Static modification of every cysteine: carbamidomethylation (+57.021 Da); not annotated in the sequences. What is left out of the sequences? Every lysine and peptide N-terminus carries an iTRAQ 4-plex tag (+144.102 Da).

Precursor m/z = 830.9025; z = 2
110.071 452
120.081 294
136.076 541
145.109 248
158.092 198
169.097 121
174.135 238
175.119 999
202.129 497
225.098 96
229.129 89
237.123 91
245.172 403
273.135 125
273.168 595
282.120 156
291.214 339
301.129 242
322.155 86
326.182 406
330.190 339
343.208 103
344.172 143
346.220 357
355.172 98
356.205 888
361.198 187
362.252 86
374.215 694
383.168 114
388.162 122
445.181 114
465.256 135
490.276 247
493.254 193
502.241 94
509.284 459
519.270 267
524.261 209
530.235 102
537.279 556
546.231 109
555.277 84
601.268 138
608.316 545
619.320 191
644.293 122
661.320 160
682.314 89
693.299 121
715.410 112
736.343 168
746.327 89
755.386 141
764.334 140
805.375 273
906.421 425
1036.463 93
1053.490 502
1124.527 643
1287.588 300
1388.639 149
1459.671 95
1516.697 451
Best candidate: GATYAFTGSHYWR (prob. 99%)
Elemental formula: C75[13C]3H105N20[15N]O20
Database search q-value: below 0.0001
From protein: Hemopexin (Hpx, Q91X72)
Protein positions: 270-282
Neutral mass: 1659.790 Da
Interpreted peaks:
110.071 452 immonium H
120.081 294 immonium F
136.076 541 immonium Y
145.109 248 intact tag
158.092 198 y1-NH3
169.097 121 none
174.135 238 a1
175.119 999 y1
202.129 497 b1
225.098 96 internal SH
229.129 89 none
237.123 91 none
245.172 403 a2
273.135 125 internal HY-CO
273.168 595 b2
282.120 156 internal GSH
291.214 339 none
301.129 242 internal HY
322.155 86 none
326.182 406 none
330.190 339 none
343.208 103 none
344.172 143 y2-NH3
346.220 357 a3
355.172 98 none
356.205 888 b3-H2O
361.198 187 y2
362.252 86 none
374.215 694 b3
383.168 114 internal TGSH
388.162 122 internal SHY
445.181 114 internal GSHY
465.256 135 none
490.276 247 none
493.254 193 none
502.241 94 none
509.284 459 a4
519.270 267 b4-H2O
524.261 209 y3
530.235 102 none
537.279 556 b4
546.231 109 none
555.277 84 none
601.268 138 none
608.316 545 b5
619.320 191 none
644.293 122 y10 2+
661.320 160 y4
682.314 89 none
693.299 121 none
715.410 112 none
736.343 168 none
746.327 89 none
755.386 141 b6
764.334 140 none
805.375 273 y6
906.421 425 y7
1036.463 93 y8-NH3
1053.490 502 y8
1124.527 643 y9
1287.588 300 y10
1388.639 149 y11
1459.671 95 y12
1516.697 451 none

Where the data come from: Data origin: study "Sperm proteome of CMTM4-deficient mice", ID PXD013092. Taxonomy: Mus musculus. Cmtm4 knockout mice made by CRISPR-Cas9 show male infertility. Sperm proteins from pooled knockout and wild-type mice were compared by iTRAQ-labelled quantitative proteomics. The sample: material: sperm; itraq mix: Cmtm4 knockout and wild type. Digestion enzyme: trypsin. Instrument for these spectra: Q Exactive.